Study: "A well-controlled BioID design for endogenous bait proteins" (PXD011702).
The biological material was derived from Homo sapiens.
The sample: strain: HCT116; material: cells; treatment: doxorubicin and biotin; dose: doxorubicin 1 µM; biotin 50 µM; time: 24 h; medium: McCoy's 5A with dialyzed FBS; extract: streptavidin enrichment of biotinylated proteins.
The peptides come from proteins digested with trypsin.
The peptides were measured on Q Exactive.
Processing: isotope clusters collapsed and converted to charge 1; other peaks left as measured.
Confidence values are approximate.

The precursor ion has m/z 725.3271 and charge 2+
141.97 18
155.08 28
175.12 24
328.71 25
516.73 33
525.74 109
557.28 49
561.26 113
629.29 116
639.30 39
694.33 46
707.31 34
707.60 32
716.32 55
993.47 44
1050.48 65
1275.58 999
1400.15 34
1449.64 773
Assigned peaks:
  1275.58 y13
  1449.64 precursor
  629.29 y13-H2O²⁺
  561.26 y11²⁺
  525.74 y10²⁺
  1050.48 y10
  716.32 precursor-H2O²⁺
  557.28 y5
  694.33 y6
  993.47 y9
  516.73 y10-H2O²⁺
  155.08 internal PG
  175.12 y1
Assignment: SSPGAGPSDHHSASR - 99%
Chemical formula: C57H88N22O23
Precursor mass error: +0.3 ppm
Share of listed intensity explained: 93%
Protein: Lysine-specific demethylase 2A (KDM2A, Q9Y2K7)
Location: 739-753